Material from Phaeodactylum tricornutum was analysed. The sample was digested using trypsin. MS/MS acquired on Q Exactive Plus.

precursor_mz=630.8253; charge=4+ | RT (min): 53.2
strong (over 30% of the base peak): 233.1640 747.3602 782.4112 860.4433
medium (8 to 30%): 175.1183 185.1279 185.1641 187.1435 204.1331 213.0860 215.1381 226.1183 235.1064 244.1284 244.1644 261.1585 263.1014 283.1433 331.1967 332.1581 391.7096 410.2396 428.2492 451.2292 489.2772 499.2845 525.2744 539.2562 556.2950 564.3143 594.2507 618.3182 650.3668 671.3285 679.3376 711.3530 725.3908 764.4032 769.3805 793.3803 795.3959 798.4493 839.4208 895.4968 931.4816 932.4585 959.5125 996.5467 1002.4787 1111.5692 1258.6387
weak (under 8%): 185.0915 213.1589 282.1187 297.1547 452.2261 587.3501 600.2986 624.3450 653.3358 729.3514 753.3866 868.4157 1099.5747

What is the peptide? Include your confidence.
1. FIADKLAGDPAYFDTLGTVH(cam)SPK	probable

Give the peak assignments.
- 185.0915: internal SP
- 185.1279: internal IA
- 187.1435: internal TL-CO
- 213.0860: internal DP
- 215.1381: internal TL
- 233.1640: a2
- 235.1064: internal AY
- 244.1284: internal DK
- 244.1644: y2
- 261.1585: b2
- 263.1014: internal FD
- 282.1187: internal H(cam)S
- 331.1967: y3
- 332.1581: internal PAY
- 391.7096: y7²⁺
- 428.2492: internal IADK
- 452.2261: internal GTVH(cam)
- 525.2744: y4
- 594.2507: internal PAYFD
- 624.3450: y5
- 711.3530: y12²⁺
- 725.3908: y6
- 764.4032: y7-H2O
- 782.4112: y7
- 795.3959: y14²⁺
- 798.4493: b8-H2O
- 895.4968: y8
- 931.4816: b9
- 996.5467: y9
- 1099.5747: b11
- 1111.5692: y10
- 1258.6387: y11